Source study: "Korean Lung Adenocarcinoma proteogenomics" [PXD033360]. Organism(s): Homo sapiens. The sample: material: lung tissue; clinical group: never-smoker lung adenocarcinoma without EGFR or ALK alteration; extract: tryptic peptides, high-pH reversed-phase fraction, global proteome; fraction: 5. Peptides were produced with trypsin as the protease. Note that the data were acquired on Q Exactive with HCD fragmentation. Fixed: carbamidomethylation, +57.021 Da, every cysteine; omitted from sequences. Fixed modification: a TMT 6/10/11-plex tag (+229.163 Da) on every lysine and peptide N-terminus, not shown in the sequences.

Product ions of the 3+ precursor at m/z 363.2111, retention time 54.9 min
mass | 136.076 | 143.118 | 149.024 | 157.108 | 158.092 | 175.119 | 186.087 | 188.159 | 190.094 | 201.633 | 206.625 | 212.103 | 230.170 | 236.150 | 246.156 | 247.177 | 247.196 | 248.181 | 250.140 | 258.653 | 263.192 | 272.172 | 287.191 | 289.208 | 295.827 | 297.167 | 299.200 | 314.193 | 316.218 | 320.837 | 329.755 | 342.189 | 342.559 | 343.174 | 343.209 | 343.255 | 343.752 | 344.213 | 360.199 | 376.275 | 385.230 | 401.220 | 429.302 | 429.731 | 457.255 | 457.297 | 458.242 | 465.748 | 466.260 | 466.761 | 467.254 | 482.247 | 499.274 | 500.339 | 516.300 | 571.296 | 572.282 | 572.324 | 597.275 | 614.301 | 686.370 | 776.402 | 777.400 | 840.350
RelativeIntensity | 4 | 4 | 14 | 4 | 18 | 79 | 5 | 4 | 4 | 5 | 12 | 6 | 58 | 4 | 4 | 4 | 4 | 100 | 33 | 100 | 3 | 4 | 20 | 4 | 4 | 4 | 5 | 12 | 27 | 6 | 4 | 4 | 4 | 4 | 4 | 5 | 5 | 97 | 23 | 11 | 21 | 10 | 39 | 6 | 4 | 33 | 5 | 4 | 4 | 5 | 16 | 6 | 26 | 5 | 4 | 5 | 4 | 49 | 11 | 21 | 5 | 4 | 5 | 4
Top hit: GGLDNARR (confidence 99%)
PTMs: only the fixed ones; Elemental formula: C41[13C]4H79N16[15N]O14; Theoretical neutral mass: 1086.6097 Da; Mass error: +1.6 ppm; Intensity explained: 67%; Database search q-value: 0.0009; Protein match: Glutamine synthetase (GLUL, P15104); Protein's organism: Homo sapiens; Observed mass: 1086.611 Da
Peak labels:
y4++ 258.653
b2+ 344.213
y1+ 175.119
whole tag 230.170
b4+ 572.324
a3+ 429.302
b3+ 457.297
y4-NH3++ 250.140
a2+ 316.218
y4-NH3+ 499.274
y5-NH3+ 614.301
y3-NH3+ 385.230
b1+ 287.191
y1-NH3+ 158.092
y2-NH3+ 314.193
y7++ 401.220
internal-NA 186.087
b5+ 686.370
y3++ 201.633
y1-H2O+ 157.108
b7++ 457.255
internal-NAR 342.189
y4+ 516.300